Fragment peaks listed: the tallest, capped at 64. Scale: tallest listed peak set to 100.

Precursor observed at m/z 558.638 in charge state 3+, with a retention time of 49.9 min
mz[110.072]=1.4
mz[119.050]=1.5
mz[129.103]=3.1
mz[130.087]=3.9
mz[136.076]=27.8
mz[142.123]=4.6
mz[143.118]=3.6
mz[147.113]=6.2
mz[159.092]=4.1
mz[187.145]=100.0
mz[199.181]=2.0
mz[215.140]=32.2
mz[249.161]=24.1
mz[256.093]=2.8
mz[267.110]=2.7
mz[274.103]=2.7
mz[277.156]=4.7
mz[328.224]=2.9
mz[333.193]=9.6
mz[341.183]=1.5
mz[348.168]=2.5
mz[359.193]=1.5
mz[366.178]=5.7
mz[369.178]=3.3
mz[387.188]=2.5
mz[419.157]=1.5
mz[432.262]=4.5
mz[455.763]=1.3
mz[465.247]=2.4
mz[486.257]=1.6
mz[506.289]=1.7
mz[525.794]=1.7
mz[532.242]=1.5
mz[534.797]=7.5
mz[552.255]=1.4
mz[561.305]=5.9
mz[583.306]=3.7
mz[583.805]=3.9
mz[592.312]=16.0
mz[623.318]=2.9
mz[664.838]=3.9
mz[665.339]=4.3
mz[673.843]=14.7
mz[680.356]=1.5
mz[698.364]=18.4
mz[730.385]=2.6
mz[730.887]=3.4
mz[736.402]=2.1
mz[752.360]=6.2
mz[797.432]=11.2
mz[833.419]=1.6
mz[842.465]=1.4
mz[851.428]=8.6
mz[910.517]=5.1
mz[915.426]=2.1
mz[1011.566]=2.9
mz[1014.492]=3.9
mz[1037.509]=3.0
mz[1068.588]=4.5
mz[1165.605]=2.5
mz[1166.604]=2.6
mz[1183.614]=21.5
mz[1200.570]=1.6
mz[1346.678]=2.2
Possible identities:
  TIIYN(+0.98)GTLVHEVWK, 99%
Mods: deamidation on N5
Chemical formula: C79H120N18O22
Intensity explained: 87%
Organism: Homo sapiens
Identified fragments: 110.072 imm H, 129.103 y1-H2O, 130.087 y1-NH3, 136.076 imm Y, 147.113 y1, 159.092 imm W, 187.145 a2, 215.140 b2, 249.161 internal IY-CO, 256.093 internal N(+0.98)GT-H2O, 267.110 internal HE, 274.103 internal N(+0.98)GT, 277.156 internal IY, 328.224 b3, 333.193 y2, 348.168 internal VHE-H2O, 366.178 internal VHE, 387.188 internal N(+0.98)GTL, 432.262 y3, 455.763 y7^2, 465.247 internal VHEV, 506.289 y8^2, 525.794 y9-H2O^2, 534.797 y9^2, 552.255 internal HEVW, 561.305 y4, 583.306 y10-H2O^2, 583.805 y10-H2O^2+i, 592.312 y10^2, 664.838 y11-H2O^2, 665.339 y11-H2O^2+i, 673.843 y11^2, 680.356 y5-H2O, 698.364 y5, 730.385 y12^2, 730.887 y12^2+i, 797.432 y6, 910.517 y7, 1011.566 y8, 1068.588 y9, 1165.605 y10-H2O, 1166.604 y10-H2O+i, 1183.614 y10, 1346.678 y11

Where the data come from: The analysed material came from Homo sapiens. The peptide ions were fragmented by HCD.